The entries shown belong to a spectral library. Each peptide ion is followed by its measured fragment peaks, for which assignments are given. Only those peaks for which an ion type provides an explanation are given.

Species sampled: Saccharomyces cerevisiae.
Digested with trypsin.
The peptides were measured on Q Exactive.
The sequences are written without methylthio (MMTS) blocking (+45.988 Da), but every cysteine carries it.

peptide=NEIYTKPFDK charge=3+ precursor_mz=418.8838
- 735.4018 : 15 <y6>
- 634.3461 : 9 <y5>
- 506.2607 : 53 <y4>
- 449.7394 : 20 <y7^2+>
- 409.2076 : 4 <y3>
- 368.2036 : 4 <y6^2+>
- 360.1524 : 5 <internal-PFD>
- 262.1396 : 10 <y2>
- 253.6326 : 8 <y4^2+>
- 244.0918 : 10 <b2>
- 226.0815 : 4 <b2-H2O>
- 216.0975 : 10 <a2>
- 147.1124 : 44 <y1>
- 136.0754 : 63 <imm(Y)>
- 130.0859 : 31 <y1-NH3>
- 129.1021 : 100 <y1-H2O>
- 120.0805 : 34 <imm(F)>
- 102.0550 : 14 <imm(E)>
- 88.0395 : 4 <imm(D)>
- 87.0555 : 22 <a1>
Conf.: firm, 99%

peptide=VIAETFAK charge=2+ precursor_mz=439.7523
- 779.4225 : 10 <y7>
- 666.3430 : 60 <y6>
- 648.3322 : 1 <y6-H2O>
- 595.3074 : 5 <y5>
- 466.2648 : 15 <y4>
- 449.2009 : 4 <internal-AETF>
- 365.2169 : 11 <y3>
- 320.1612 : 3 <internal-TFA>
- 302.1326 : 10 <internal-AET>
- 284.1227 : 5 <internal-AET-H2O>
- 249.1232 : 3 <internal-TF>
- 221.1291 : 1 <internal-TF-CO>
- 218.1490 : 14 <y2>
- 213.1590 : 19 <b2>
- 201.1229 : 1 <y2-NH3>
- 201.0864 : 5 <internal-AE>
- 200.1390 : 5 <y2-H2O>
- 185.1642 : 100 <a2>
- 173.0902 : 1 <internal-AE-CO>
- 147.1124 : 7 <y1>
- 130.0860 : 3 <y1-NH3>
- 129.1017 : 11 <y1-H2O>
- 120.0805 : 6 <imm(F)>
- 86.0967 : 100 <imm(L/I)>
- 84.0811 : 6 <imm(K-NH3)>
- 84.0447 : 1 <imm(E-H2O)>
- 74.0605 : 2 <imm(T)>
- 72.0812 : 63 <imm(V)>
Conf.: firm, 99%

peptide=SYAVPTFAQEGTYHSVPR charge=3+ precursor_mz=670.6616
- 1391.6754 : 7 <y12>
- 1244.5957 : 20 <y11>
- 1173.5587 : 25 <y10>
- 1045.5013 : 24 <y9>
- 916.4566 : 27 <y8>
- 859.4401 : 5 <y7>
- 795.8876 : 23 <y14^2+ isotope>
- 795.3851 : 18 <y14^2+>
- 786.8773 : 3 <y14-NH3^2+>
- 758.3903 : 9 <y6>
- 746.8622 : 3 <y13^2+>
- 696.3322 : 8 <y12^2+>
- 674.3071 : 3 <internal-PTFAQE>
- 622.8023 : 3 <y11^2+>
- 595.3317 : 12 <y5>
- 587.2844 : 3 <y10^2+>
- 578.7764 : 6 <y10-NH3^2+>
- 545.2697 : 6 <internal-PTFAQ>
- 458.2711 : 14 <y4>
- 421.2057 : 6 <b4>
- 417.2109 : 8 <internal-PTFA>
- 393.2122 : 6 <a4>
- 371.2385 : 5 <y3>
- 346.1739 : 8 <internal-PTF>
- 328.1656 : 12 <internal-PTF-H2O>
- 322.1388 : 100 <b3>
- 272.1709 : 24 <y2>
- 251.1018 : 83 <b2>
- 223.1069 : 62 <a2>
- 199.1070 : 9 <internal-PT>
- 181.0966 : 13 <internal-PT-H2O>
- 175.1183 : 10 <y1>
- 171.1122 : 11 <internal-AV>
- 143.1173 : 8 <internal-AV-CO>
Conf.: firm, 99%